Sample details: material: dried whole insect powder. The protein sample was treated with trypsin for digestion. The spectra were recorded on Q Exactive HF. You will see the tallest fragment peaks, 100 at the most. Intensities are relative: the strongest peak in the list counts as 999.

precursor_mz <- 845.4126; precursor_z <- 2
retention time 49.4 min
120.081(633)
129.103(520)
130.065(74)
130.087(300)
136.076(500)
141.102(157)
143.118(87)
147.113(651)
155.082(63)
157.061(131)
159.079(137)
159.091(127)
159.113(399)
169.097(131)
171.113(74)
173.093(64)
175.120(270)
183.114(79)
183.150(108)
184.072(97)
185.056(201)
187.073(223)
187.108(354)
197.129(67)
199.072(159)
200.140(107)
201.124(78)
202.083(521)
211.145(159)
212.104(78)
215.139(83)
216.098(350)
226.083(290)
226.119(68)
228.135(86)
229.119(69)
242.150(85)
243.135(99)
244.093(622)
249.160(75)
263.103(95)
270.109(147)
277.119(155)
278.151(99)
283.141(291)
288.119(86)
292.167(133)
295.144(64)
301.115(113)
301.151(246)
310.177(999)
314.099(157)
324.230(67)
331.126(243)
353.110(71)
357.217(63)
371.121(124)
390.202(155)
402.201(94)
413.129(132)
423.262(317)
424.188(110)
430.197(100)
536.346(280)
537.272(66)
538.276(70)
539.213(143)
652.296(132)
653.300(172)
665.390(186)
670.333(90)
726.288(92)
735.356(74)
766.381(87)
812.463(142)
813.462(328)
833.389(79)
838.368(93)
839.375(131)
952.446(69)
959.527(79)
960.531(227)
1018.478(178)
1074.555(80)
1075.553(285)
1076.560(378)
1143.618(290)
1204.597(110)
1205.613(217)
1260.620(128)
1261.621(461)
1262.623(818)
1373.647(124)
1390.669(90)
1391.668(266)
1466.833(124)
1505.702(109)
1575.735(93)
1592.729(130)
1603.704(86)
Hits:
- VSNEGEDFFELIYK (almost certain)
PTMs: none
Elemental formula: C78H112N16O26
Monoisotopic mass: 1688.7934 Da
Error: +10.2 ppm
Bond coverage: 11 of 13
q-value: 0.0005
Source protein: Apolipophorins (Q9U943)
Protein positions: 1414-1427
Stretches of unproven order: V1-S2, G5-E6
Interpreted peaks: 147.113 -> y(1), 310.177 -> y(2), 423.262 -> y(3), 536.346 -> y(4), 665.390 -> y(5), 812.463 -> y(6), 959.527 -> y(7), 1074.555 -> y(8), 1260.620 -> y(10), 187.108 -> b(2), 301.151 -> b(3), 430.197 -> b(4), 129.103 -> y(1)-H2O, 130.087 -> y(1)-NH3, 292.167 -> y(2)-H2O, 169.097 -> b(2)-H2O, 283.141 -> b(3)-H2O, 159.113 -> a(2), 402.201 -> a(4), 301.115 -> int NEG, 331.126 -> int SNE, 390.202 -> int FEL, 424.188 -> int FFE, 537.272 -> int FFEL, 539.213 -> int EDFF, 120.081 -> Imm-F, 136.076 -> Imm-Y